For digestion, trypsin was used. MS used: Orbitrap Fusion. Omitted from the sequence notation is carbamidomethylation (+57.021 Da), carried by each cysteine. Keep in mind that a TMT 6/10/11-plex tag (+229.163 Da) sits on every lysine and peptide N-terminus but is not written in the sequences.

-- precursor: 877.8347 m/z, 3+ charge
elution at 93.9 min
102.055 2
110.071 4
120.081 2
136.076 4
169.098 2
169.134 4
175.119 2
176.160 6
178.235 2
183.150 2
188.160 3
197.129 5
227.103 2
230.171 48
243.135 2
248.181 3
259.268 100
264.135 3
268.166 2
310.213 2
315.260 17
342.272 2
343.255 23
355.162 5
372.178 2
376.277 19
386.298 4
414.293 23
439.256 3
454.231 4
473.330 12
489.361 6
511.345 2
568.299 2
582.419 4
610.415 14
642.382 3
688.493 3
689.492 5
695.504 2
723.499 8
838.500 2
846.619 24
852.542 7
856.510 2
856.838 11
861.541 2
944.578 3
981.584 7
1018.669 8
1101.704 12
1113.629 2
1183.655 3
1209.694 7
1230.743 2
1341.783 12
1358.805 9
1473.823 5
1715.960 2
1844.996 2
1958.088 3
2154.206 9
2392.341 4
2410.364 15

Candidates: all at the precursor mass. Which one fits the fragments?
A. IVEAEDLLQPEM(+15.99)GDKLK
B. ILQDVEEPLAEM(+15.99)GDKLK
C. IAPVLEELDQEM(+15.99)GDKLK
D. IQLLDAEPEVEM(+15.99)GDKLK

IAPVLEELDQEM(+15.99)GDKLK, candidate C.

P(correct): 99%
Peak labels: [(102.06, "Imm-E"), (230.17, "whole tag"), (268.17, "internal APV"), (310.21, "internal PVL"), (315.26, "a1"), (343.26, "b1"), (372.18, "internal LEE"), (376.28, "y1"), (386.30, "a2"), (414.29, "b2"), (439.26, "internal PVLE"), (489.36, "y2"), (511.35, "b3"), (568.30, "internal PVLEE"), (582.42, "a4"), (610.42, "b4"), (695.50, "a5"), (723.50, "b5"), (846.62, "y3"), (852.54, "b6"), (856.51, "prec-CH4SO+++"), (981.58, "b7"), (1018.67, "y5"), (1101.70, "y6-CH4SO"), (1209.69, "b9"), (1230.74, "y7-CH4SO"), (1358.81, "y8-CH4SO"), (1715.96, "y11-CH4SO"), (1845.00, "y12-CH4SO"), (1958.09, "y13-CH4SO"), (2154.21, "y15-CH4SO")]